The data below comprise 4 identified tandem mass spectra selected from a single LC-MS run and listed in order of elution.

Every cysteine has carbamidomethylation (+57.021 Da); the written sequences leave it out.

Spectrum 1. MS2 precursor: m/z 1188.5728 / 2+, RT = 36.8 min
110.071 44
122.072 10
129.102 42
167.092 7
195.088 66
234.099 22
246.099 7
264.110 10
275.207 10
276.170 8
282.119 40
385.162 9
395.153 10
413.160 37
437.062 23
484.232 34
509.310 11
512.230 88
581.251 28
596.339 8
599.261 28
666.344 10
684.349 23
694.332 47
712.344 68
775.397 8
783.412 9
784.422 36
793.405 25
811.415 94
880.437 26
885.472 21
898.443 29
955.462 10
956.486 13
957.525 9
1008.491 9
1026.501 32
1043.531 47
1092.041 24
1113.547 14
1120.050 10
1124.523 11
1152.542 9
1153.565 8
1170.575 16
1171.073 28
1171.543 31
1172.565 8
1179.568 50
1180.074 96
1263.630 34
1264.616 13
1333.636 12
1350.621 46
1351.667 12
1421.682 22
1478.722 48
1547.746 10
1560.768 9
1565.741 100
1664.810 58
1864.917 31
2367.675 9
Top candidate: HGSMVSLVSGASGYSATSTSSFKK
Assignment confidence: almost certain, 99%
Chemical formula: C101H162N28O36S
Explained peaks: 110.071 (immonium H), 129.102 (y1-H2O), 167.092 (a2), 195.088 (b2), 264.110 (b3-H2O), 275.207 (y2), 276.170 (int. FK), 282.119 (b3), 385.162 (a4), 395.153 (b4-H2O), 413.160 (b4), 484.232 (a5), 509.310 (y4), 512.230 (b5), 581.251 (b6-H2O), 596.339 (y5), 599.261 (b6), 684.349 (a7), 694.332 (b7-H2O), 712.344 (b7), 784.422 (y7), 793.405 (b8-H2O), 811.415 (b8), 880.437 (b9-H2O), 885.472 (y8), 898.443 (b9), 955.462 (b10), 956.486 (y9), 1008.491 (b11-H2O), 1026.501 (b11), 1043.531 (y10), 1113.547 (b12), 1120.050 (y23(2+)), 1152.542 (b13-H2O), 1170.575 (b13), 1179.568 (precursor-H2O(2+)), 1180.074 (precursor-NH3(2+)), 1263.630 (y12), 1333.636 (b14), 1421.682 (y14), 1478.722 (y15), 1547.746 (y16-H2O), 1565.741 (y16), 1664.810 (y17), 1864.917 (y19)

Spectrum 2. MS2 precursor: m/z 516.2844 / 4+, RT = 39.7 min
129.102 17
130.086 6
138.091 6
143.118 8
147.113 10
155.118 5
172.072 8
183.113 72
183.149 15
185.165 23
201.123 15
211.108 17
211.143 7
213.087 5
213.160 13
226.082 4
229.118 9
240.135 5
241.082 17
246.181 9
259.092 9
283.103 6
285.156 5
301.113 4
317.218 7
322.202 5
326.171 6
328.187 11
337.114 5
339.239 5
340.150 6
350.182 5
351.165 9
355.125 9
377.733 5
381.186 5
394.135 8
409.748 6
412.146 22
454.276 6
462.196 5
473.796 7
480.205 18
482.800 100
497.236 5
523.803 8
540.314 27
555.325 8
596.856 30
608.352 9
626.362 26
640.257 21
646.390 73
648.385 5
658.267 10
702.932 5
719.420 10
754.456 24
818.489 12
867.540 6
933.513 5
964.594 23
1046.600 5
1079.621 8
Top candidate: EVEENGIVLDPLKATHAVK
Assignment confidence: almost certain, 99%
Chemical formula: C91H152N24O30
Explained peaks: 129.102 (y1-H2O), 130.086 (y1-NH3), 147.113 (y1), 172.072 (int. NG), 183.149 (int. PL-CO), 185.165 (int. IV-CO), 201.123 (a2), 211.108 (b2-H2O), 211.143 (int. PL), 213.087 (int. DP), 213.160 (int. IV), 229.118 (b2), 241.082 (int. EE-H2O), 246.181 (y2), 259.092 (int. EE), 283.103 (int. ENG-H2O), 285.156 (int. NGI), 301.113 (int. ENG), 317.218 (y3), 322.202 (y9(3+)), 326.171 (int. LDP), 328.187 (int. VLD), 339.239 (int. PLK), 340.150 (b3-H2O), 377.733 (y7(2+)), 381.186 (int. ATHA), 454.276 (y4), 473.796 (y9-H2O(2+)), 482.800 (y9(2+)), 540.314 (y10(2+)), 555.325 (y5), 596.856 (y11(2+)), 608.352 (y6-H2O), 626.362 (y6), 640.257 (b6-H2O), 646.390 (y12(2+)), 648.385 (int. PLKATH), 658.267 (b6), 702.932 (y13(2+)), 754.456 (y7), 867.540 (y8), 964.594 (y9), 1079.621 (y10)

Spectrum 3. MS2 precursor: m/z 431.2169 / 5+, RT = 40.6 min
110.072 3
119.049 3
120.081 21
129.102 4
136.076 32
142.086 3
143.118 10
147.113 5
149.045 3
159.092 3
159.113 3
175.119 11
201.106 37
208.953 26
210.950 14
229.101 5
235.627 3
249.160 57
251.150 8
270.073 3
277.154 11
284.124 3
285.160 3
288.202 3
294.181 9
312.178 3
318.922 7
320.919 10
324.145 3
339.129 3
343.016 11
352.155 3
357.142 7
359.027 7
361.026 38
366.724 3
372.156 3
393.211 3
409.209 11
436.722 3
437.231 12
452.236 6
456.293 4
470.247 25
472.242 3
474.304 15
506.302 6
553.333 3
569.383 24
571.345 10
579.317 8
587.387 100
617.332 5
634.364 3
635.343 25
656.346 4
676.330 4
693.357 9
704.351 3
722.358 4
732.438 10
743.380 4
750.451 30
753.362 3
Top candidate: LHWPTSLPSGDAFSSVGTHR
Assignment confidence: highly likely, 90%
Chemical formula: C96H142N28O29
Explained peaks: 110.072 (immonium H), 120.081 (immonium F), 159.092 (immonium W), 175.119 (y1), 235.627 (y4(2+)), 251.150 (b2), 285.160 (y5(2+)), 312.178 (y2), 436.722 (y8-H2O(2+)), 437.231 (b3), 452.236 (y4-H2O), 470.247 (y4), 472.242 (y9-H2O(2+)), 656.346 (y6), 704.351 (b6-H2O), 722.358 (b6), 743.380 (y7)

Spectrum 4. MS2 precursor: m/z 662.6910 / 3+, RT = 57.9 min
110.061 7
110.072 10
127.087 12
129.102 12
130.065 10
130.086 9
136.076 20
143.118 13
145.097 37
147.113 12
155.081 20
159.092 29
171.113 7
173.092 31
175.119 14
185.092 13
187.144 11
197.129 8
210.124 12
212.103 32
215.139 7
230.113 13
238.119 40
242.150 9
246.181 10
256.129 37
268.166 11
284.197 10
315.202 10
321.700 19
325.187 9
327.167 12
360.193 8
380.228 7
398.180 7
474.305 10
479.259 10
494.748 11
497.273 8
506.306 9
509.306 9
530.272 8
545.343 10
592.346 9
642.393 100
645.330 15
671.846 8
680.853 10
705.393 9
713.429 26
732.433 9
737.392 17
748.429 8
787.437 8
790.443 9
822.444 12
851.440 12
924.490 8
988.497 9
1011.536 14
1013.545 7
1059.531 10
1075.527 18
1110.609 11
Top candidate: ITYVANVNPGGWAPASVLR at M+1
Assignment confidence: highly likely, 90%
Chemical formula: C91H141N25O25
Explained peaks: 136.076 (immonium Y), 159.092 (immonium W), 175.119 (y1), 187.144 (a2), 197.129 (b2-H2O), 212.103 (int. PGG), 215.139 (b2), 238.119 (int. PAS-H2O), 256.129 (int. PAS), 321.700 (y6(2+)), 327.167 (int. APAS), 360.193 (b3-H2O), 398.180 (int. PGGW), 474.305 (y4), 545.343 (y5), 642.393 (y6), 645.330 (b6-NH3), 713.429 (y7), 1011.536 (b10-H2O), 1013.545 (y10), 1110.609 (y11)

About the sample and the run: Source species: Homo sapiens. Protease: trypsin. Fragmentation: HCD.